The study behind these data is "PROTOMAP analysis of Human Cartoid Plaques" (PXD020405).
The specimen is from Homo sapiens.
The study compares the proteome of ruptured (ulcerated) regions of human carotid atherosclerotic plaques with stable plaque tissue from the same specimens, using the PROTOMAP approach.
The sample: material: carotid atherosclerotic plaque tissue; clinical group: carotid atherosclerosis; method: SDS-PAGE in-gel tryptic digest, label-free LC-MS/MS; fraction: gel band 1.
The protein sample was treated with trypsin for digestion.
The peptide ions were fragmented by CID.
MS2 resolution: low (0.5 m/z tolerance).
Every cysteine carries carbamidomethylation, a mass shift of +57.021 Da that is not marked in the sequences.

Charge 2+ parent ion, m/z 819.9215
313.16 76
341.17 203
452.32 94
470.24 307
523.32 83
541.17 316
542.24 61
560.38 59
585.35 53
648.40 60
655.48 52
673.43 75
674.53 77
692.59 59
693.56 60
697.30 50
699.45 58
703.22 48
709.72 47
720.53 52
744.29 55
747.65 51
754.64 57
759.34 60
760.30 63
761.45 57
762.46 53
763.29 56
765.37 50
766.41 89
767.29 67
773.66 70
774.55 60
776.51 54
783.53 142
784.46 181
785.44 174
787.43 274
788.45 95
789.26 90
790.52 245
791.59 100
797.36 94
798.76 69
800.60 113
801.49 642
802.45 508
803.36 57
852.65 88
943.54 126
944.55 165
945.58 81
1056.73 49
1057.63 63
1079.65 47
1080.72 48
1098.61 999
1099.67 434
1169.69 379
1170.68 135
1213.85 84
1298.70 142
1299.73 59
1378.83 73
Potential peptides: {"[Formyl]-VNVEAPDVNLEGLGGK": 0.85}
Chemical formula: C70H115N19O26
Mass error: +1.5 ppm
Share of listed intensity explained: 48%
Cleavages seen: 8 of 15
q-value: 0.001
Organism: Homo sapiens
Residues whose order the peaks leave open: V1-N2, P6-V8, E11-L13, G14-K16
Interpreted peaks: 313.16 a3+; 341.17 b3+; 452.32 b4-H2O+; 470.24 b4+; 523.32 b5-H2O+; 541.17 b5+; 560.38 y6+; 585.35 y12++; 655.48 y7-H2O+; 673.43 y7+; 699.45 y14++; 787.43 y8+; 788.45 y8+ isotope; 1079.65 b10+; 1080.72 y11-H2O+; 1098.61 y11+; 1099.67 y11+ isotope; 1169.69 y12+; 1170.68 y12+ isotope; 1298.70 y13+; 1299.73 y13+ isotope; 1378.83 b13+